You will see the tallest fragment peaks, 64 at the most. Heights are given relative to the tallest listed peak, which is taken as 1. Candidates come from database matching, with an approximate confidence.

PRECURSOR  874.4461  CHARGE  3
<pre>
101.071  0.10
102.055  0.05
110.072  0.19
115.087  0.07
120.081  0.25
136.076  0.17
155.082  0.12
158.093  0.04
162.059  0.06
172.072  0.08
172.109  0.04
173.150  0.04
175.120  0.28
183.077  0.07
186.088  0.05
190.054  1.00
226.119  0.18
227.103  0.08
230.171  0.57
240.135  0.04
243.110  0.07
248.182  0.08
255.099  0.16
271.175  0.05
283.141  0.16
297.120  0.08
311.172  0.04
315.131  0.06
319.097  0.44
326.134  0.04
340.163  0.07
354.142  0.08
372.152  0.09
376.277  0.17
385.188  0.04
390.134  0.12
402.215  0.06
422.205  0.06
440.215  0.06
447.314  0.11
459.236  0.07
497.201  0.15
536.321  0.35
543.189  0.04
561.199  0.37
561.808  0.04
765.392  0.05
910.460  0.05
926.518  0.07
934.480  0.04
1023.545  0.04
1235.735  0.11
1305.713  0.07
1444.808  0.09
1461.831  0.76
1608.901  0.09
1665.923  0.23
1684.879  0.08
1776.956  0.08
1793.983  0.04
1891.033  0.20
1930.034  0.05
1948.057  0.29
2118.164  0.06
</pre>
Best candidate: [Acetyl]-M[Oxidation]EANGLGPQGFPELK[TMT6plex]NDTFLR, almost certain, 99%
Chemical formula: C113[13C]4H182N29[15N]O36S
Theoretical neutral mass: 2620.3158 Da
Mass error: +0.2 ppm
Explained intensity: 81%
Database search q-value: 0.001
Measured neutral mass: 2620.316 Da
Residues the ladder does not order: P12-E13, L14-K15, N16-D17, T18-L20
Fragment annotation:
<pre>
101.071  0.10 <immonium Q>
102.055  0.05 <immonium E>
110.072  0.19 <none>
115.087  0.07 <none>
120.081  0.25 <immonium F>
136.076  0.17 <none>
155.082  0.12 <internal-GP>
158.093  0.04 <y1-17>
162.059  0.06 <a1>
172.072  0.08 <internal-NG>
172.109  0.04 <none>
173.150  0.04 <none>
175.120  0.28 <y1>
183.077  0.07 <none>
186.088  0.05 <internal-AN>
190.054  1.00 <b1>
226.119  0.18 <internal-PQ>
227.103  0.08 <internal-PE>
230.171  0.57 <cleaved tag>
240.135  0.04 <none>
243.110  0.07 <internal-ANG>
248.182  0.08 <none>
255.099  0.16 <b2-64>
271.175  0.05 <y2-17>
283.141  0.16 <internal-GPQ>
297.120  0.08 <internal-EAN-18>
311.172  0.04 <none>
315.131  0.06 <internal-EAN>
319.097  0.44 <b2>
326.134  0.04 <b3-64>
340.163  0.07 <internal-GPQG>
354.142  0.08 <none>
372.152  0.09 <internal-EANG>
376.277  0.17 <none>
385.188  0.04 <none>
390.134  0.12 <b3>
402.215  0.06 <none>
422.205  0.06 <none>
440.215  0.06 <none>
447.314  0.11 <none>
459.236  0.07 <none>
497.201  0.15 <b5-64>
536.321  0.35 <y4>
543.189  0.04 <b5-18>
561.199  0.37 <b5>
561.808  0.04 <none>
765.392  0.05 <y6>
910.460  0.05 <none>
926.518  0.07 <internal-PELK[TMT6plex]ND>
934.480  0.04 <none>
1023.545  0.04 <none>
1235.735  0.11 <y8>
1305.713  0.07 <none>
1444.808  0.09 <y10-17>
1461.831  0.76 <y10>
1608.901  0.09 <y11>
1665.923  0.23 <y12>
1684.879  0.08 <none>
1776.956  0.08 <y13-17>
1793.983  0.04 <y13>
1891.033  0.20 <y14>
1930.034  0.05 <y15-18>
1948.057  0.29 <y15>
2118.164  0.06 <y17>
</pre>

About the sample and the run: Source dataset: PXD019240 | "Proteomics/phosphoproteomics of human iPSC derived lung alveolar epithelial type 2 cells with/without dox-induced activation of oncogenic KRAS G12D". The biological source of the sample is Homo sapiens. Recorded for this sample: strain: iPSC line with NKX2-1 GFP and SFTPC tdTomato reporters; material: iPSC-derived alveolar epithelial type 2 cells; genotype: doxycycline-inducible KRAS G12D in AAVS1; extract: whole proteome; tmt mix: doxycycline vs vehicle. The peptides come from proteins digested with trypsin. Spectrometer: Q Exactive HF-X. Charge deconvolution was applied to those fragments whose charge was readable.